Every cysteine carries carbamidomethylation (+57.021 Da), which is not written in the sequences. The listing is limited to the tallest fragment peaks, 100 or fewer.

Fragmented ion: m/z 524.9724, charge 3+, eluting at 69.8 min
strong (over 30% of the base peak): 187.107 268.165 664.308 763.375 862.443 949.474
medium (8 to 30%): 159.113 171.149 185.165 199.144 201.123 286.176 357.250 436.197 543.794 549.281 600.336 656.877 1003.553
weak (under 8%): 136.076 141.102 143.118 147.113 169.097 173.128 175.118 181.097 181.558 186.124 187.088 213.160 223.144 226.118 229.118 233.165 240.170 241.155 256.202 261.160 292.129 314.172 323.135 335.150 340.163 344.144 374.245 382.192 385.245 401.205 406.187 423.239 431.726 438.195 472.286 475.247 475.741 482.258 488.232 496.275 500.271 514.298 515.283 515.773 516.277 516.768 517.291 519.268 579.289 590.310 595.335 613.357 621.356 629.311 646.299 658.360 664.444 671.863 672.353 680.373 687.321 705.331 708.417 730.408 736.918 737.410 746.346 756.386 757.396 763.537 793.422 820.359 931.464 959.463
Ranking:
- IFILGPSHHVPLSR | highly likely
Modifications: none
Molecular formula: C74H117N21O17
Calculated mass: 1571.8936 Da
Explained intensity: 10%
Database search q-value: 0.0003
Protein: Protein MEMO1 (Memo1, Q91VH6)
Protein positions: 74-87
Species: Mus musculus
Measured neutral mass: 1571.895 Da
Annotation: 175.118 is y1 | 472.286 is y4 | 708.417 is y6 | 423.239 is y7++ | 515.283 is y9++ | 543.794 is y10++ | 600.336 is y11++ | 656.877 is y12++ | 730.408 is y13++ | 261.160 is b2 | 374.245 is b3 | 233.165 is a2

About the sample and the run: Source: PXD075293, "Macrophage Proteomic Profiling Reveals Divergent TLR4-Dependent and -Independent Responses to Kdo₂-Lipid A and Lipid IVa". The analysed material came from Mus musculus. The sample: strain: immortalized bone-marrow-derived macrophages (iBMDM); material: cells; genotype: wild type; treatment: Pam3CSK4 priming then transfected Kdo2-lipid A (double stimulation); time: 6 h priming then 24 h transfection. The peptides result from digestion with trypsin. Mass spectrometer: LTQ Orbitrap Elite. Fragmentation method: HCD.